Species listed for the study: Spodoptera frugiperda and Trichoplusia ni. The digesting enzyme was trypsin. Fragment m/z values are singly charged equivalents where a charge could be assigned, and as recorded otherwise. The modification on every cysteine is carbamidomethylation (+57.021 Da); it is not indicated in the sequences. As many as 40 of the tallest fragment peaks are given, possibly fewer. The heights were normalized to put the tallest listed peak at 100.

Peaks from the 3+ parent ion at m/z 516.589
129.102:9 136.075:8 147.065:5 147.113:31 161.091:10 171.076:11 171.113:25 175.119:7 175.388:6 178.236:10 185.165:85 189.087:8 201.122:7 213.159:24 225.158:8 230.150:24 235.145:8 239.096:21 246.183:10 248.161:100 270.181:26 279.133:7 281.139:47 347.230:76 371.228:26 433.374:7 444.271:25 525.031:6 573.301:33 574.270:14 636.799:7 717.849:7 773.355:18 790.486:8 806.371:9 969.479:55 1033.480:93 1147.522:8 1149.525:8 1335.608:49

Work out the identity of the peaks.
129.102  y1-H2O
136.075  Y immonium
147.113  y1
185.165  a2
213.159  b2
246.183  y2
574.270  y9++
717.849  y12++
773.355  y6
969.479  y8-CH4SO
1033.480  y8
1147.522  y9
1335.608  y11

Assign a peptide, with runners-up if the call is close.
IVSTNPYNHM(ox)EVK
Probability correct: 0.99